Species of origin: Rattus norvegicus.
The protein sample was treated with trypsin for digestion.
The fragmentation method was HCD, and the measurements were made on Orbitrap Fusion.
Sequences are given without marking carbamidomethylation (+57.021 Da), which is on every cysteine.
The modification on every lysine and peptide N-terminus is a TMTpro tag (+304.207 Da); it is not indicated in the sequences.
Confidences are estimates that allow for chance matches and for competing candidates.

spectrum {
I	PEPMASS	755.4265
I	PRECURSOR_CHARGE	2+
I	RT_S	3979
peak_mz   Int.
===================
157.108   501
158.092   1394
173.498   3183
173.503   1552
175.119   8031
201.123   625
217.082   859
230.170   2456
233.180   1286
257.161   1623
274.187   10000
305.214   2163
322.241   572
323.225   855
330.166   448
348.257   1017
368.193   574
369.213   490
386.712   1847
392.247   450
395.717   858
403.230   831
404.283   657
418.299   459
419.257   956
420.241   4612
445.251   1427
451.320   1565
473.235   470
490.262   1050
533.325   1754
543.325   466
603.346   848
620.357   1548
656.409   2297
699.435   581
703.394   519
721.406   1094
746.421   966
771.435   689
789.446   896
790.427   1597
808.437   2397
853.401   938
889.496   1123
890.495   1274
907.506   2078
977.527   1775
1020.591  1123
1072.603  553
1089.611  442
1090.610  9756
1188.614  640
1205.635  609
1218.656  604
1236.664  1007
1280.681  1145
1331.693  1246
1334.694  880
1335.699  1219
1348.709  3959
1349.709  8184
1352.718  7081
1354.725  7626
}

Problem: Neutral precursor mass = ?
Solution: 1508.838 Da = 2 × (m/z − 1.00728).

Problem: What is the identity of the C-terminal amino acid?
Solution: Arginine [R].

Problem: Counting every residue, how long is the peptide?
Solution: It contains 11 residues.

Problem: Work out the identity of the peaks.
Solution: y1-H2O = 157.108 | y1-NH3 = 158.092 | y1 = 175.119 | int LS = 201.123 | int SE = 217.082 | y2-NH3 = 257.161 | y2 = 274.187 | cleaved tag = 305.214 | int LSE = 330.166 | y7-NH3++ = 386.712 | a1 = 392.247 | y3 = 403.230 | b1 = 420.241 | y4-NH3 = 473.235 | y4 = 490.262 | b2 = 533.325 | y5 = 603.346 | b3 = 620.357 | b4-H2O = 703.394 | b4 = 721.406 | prec-H2O++ = 746.421 | y7-H2O = 771.435 | y7 = 789.446 | b5-H2O = 790.427 | b5 = 808.437 | b6-H2O = 889.496 | y8 = 890.495 | b6 = 907.506 | y9 = 977.527 | b7 = 1020.591 | y10-H2O = 1072.603 | b8-H2O = 1089.611 | y10 = 1090.610 | b9-H2O = 1218.656 | b9 = 1236.664

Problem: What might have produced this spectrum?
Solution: DLSTSVLSEVR
Estimated probability: 0.99